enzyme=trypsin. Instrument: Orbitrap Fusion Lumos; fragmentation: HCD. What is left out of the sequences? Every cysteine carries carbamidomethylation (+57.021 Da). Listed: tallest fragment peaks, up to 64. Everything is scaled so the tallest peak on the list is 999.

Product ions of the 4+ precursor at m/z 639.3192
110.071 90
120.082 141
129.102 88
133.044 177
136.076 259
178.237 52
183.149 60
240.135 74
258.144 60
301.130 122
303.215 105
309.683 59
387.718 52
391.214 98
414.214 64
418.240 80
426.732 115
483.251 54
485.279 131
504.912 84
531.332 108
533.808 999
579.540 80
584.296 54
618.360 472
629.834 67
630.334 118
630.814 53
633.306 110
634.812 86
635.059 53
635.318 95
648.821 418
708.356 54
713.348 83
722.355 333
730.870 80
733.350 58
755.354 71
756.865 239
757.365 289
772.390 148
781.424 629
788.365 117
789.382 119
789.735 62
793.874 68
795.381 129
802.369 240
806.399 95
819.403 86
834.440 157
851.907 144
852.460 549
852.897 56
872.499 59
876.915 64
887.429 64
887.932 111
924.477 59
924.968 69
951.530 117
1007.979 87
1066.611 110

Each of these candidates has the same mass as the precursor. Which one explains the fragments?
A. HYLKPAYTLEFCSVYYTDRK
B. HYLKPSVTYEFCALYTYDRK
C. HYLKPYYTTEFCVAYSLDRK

Result: C, HYLKPYYTTEFCVAYSLDRK.

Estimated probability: 99%
Interpreted peaks: 303.215 = y_2, 418.240 = y_3, 531.332 = y_4, 618.360 = y_5, 309.683 = y_5(2+), 781.424 = y_6, 391.214 = y_6(2+), 852.460 = y_7, 426.732 = y_7(2+), 951.530 = y_8, 795.381 = y_13(2+), 876.915 = y_14(2+), 806.399 = y_19(3+), 301.130 = b_2, 414.214 = b_3, 483.251 = b_7(2+), 584.296 = b_9(2+), 648.821 = b_10(2+), 722.355 = b_11(2+), 802.369 = b_12(2+), 851.907 = b_13(2+), 887.429 = b_14(2+), 129.102 = y_1-H2O, 834.440 = y_7-H2O, 713.348 = b_11-H2O(2+), 634.812 = precursor-H2O(4+), 635.059 = precursor-NH3(4+), 110.071 = immonium H, 120.082 = immonium F, 133.044 = immonium C(cam), 136.076 = immonium Y, 887.932 = b_14(2+) isotope